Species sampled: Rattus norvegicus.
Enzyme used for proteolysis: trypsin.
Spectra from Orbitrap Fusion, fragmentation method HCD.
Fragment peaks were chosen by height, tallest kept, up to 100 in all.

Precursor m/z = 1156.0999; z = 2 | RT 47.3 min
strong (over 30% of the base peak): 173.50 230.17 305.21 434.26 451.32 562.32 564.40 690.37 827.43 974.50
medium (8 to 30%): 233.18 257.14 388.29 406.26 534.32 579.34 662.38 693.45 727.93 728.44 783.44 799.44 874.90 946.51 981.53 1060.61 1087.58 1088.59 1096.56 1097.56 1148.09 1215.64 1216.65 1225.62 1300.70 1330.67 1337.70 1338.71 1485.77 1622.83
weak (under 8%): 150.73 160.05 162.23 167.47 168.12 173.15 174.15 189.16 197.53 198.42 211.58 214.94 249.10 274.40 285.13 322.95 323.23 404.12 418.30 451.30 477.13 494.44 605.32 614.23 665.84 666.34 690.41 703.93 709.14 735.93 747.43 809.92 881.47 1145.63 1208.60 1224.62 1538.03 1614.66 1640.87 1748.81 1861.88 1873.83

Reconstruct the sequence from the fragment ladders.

The precursor's neutral mass is 2310.185 Da, given m/z 1156.0999 and charge 2+.

y series, C-terminal end first, starting from the mass of water plus a proton (19.018):
y1 451.32: +432.30 = K(+304.21)
y2 564.40: +113.08 = L/I
y3 693.45: +129.05 = E
y5 981.53: +288.08 = a gap that fits C(+57.02) + Q (order open)
y6 1096.56: +115.03 = D
y7 1224.62: +128.06 = Q
y8 1337.70: +113.08 = L/I
The last y ion falls 973.49 short of MH+, which corresponds to a gap, not read here

b ladder (N-terminus first), start = proton (1.007):
b1 434.26: +433.25 = E with the terminal +304.21
b2 562.32: +128.06 = Q
b3 690.37: +128.05 = Q
b4 827.43: +137.06 = H
b5 974.50: +147.07 = F
b6 1087.58: +113.08 = L/I
b7 1215.64: +128.06 = Q
b8 1330.67: +115.03 = D

From these steps alone: [TMTpro]-EQQHFLQD<288.08>ELK[TMTpro]. L = Leu or Ile.

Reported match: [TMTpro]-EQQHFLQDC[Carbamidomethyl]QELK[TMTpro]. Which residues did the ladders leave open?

288.08 Da is C[Carbamidomethyl]Q, whose residues add up to 288.089.
Whole peptide: calculated 2310.192 Da, measured 2310.185.

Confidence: high
Ions assigned:
451.32	y1+ +K[TMTpro]
564.40	y2+ +L
693.45	y3+ +E
981.53	y5+ +C[Carbamidomethyl]Q
1096.56	y6+ +D
1224.62	y7+ +Q
1337.70	y8+ +L
434.26	b1+ +[TMTpro]-E
562.32	b2+ +Q
690.37	b3+ +Q
827.43	b4+ +H
974.50	b5+ +F
1087.58	b6+ +L
1215.64	b7+ +Q
1330.67	b8+ +D
665.84	b8++
406.26	a1+
534.32	a2+
662.38	a3+
799.44	a4+
946.51	a5+
257.14	internal HF-CO
285.13	internal HF
404.12	internal QDC[Carbamidomethyl]
305.21	cleaved tag
666.34	b8++ isotope
1088.59	b6+ isotope
1097.56	y6+ isotope
1216.65	b7+ isotope